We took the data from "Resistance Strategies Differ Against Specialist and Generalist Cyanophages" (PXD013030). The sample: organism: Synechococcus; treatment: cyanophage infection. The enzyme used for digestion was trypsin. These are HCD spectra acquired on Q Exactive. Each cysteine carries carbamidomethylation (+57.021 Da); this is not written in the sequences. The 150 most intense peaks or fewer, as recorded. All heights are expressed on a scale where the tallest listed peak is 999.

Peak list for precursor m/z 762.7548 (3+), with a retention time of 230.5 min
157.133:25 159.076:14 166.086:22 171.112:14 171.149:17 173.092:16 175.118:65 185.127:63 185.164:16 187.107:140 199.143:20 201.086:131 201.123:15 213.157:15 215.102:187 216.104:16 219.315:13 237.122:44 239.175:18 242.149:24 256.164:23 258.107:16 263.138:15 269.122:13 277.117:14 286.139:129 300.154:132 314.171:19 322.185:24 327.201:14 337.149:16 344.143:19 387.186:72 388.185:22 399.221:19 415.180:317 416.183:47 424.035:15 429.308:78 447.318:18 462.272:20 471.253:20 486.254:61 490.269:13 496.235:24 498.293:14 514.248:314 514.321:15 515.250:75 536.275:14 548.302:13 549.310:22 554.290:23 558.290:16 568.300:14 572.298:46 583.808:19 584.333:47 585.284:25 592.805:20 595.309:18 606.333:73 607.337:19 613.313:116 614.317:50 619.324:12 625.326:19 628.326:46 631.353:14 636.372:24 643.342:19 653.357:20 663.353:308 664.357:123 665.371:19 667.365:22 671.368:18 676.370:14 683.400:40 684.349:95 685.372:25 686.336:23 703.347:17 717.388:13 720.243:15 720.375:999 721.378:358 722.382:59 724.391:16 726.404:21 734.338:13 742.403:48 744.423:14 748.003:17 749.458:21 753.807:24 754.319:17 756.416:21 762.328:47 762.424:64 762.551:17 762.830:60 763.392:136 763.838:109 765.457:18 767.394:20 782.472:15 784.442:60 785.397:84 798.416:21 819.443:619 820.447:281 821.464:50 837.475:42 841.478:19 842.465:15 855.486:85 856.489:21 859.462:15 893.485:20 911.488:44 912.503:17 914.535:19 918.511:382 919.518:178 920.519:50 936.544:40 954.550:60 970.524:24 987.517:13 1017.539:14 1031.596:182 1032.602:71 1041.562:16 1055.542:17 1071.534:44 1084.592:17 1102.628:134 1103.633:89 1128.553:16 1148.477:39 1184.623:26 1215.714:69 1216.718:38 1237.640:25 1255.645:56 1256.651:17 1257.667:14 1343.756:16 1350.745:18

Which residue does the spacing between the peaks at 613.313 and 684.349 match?
They sit 71.036 apart, and that matches alanine (A) (residue mass 71.037).

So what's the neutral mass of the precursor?
That works out to 2285.243 Da: (m/z − 1.00728) × 3.

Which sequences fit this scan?
DVAEVVATGTQLAIVVGGGNIFR (confidence 99%)

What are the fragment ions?
  157.133 LA-CO internal
  159.076 TG internal
  171.112 VA internal
  171.149 VV-CO internal
  173.092 AT internal
  175.118 y1
  185.127 LA internal
  185.164 IV-CO internal
  187.107 a2
  199.143 VV internal
  201.086 AE internal
  213.157 IV internal
  215.102 b2
  216.104 b2 isotope
  242.149 QL internal
  256.164 VVG internal
  286.139 b3
  300.154 VAE internal
  322.185 y2
  387.186 a4
  399.221 VAEV internal
  415.180 b4
  416.183 b4 isotope
  486.254 a5
  496.235 b5-H2O
  514.248 b5
  515.250 b5 isotope
  549.310 y4
  595.309 b6-H2O
  606.333 y5
  607.337 y5 isotope
  613.313 b6
  614.317 b6 isotope
  663.353 y6
  664.357 y6 isotope
  684.349 b7
  703.347 y7-NH3
  720.375 y7
  721.378 y7 isotope
  722.382 y7 2nd isotope
  767.394 b8-H2O
  785.397 b8
  819.443 y8
  820.447 y8 isotope
  837.475 y17 2+
  918.511 y9
  919.518 y9 isotope
  920.519 y9 2nd isotope
  936.544 y19 2+
  1031.596 y10
  1032.602 y10 isotope
  1071.534 b11
  1102.628 y11
  1103.633 y11 isotope
  1215.714 y12
  1216.718 y12 isotope
  1237.640 b13-H2O
  1255.645 b13
  1256.651 b13 isotope

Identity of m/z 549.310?
The ion y4 accounts for m/z 549.310: the last 4 residues (NIFR), charge 1+.

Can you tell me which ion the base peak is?
At m/z 720.375 the ion is y7, which denotes the last 7 residues (GGGNIFR), charge 1+.

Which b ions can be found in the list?
b2, b3, b4, b5, b6, b7, b8, b11 and b13.

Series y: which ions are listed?
y1, y2, y4, y5, y6, y7, y8, y9, y10, y11, y12, y17 and y19.